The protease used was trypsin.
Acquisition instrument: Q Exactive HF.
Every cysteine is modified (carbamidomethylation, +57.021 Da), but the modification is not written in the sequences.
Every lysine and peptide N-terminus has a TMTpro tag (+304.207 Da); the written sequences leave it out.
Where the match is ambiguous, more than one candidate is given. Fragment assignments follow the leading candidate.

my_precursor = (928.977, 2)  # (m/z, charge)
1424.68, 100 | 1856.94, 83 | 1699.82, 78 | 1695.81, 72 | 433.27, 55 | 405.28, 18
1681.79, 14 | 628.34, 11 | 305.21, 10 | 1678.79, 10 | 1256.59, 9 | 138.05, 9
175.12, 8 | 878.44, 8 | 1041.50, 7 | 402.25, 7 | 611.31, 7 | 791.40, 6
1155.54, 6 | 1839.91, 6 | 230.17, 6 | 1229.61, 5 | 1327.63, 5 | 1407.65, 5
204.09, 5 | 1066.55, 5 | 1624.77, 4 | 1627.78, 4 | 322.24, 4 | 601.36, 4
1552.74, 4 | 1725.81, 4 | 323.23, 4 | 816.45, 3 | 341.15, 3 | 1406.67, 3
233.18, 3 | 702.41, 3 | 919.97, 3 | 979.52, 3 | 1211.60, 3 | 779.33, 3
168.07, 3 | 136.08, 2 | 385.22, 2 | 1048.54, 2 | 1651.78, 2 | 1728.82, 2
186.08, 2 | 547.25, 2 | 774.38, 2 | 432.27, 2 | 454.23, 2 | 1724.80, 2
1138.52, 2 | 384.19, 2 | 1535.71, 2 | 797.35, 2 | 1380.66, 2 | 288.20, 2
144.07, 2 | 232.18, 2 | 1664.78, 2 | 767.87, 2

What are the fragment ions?
136.08: Imm-Y
175.12: y1
288.20: y2
305.21: cleaved tag
341.15: int. PEN
384.19: int. PATN
385.22: y3-NH3
402.25: y3
405.28: a1
433.27: b1
454.23: int. PENI
547.25: int. PATNY
601.36: b3
611.31: y5-NH3
628.34: y5
702.41: b4
774.38: y6-NH3
791.40: y6
816.45: b5
878.44: y7
919.97: parent-H2O++
979.52: b6
1041.50: y8
1048.54: b7-H2O
1066.55: b7
1138.52: y9-NH3
1155.54: y9
1211.60: b8-H2O
1229.61: b8
1256.59: y10
1327.63: y11
1406.67: y12-H2O
1407.65: y12-NH3
1424.68: y12
1856.94: parent

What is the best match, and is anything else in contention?
QPATNYSYPENIR - 0.99

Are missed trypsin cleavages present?
No, none.

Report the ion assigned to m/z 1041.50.
You are looking at y8 at m/z 1041.50, which corresponds to the last 8 residues (YSYPENIR), charge 1+.

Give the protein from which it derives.
A-kinase anchor protein SPHKAP (Sphkap, P0C6C0), residues 315 to 327.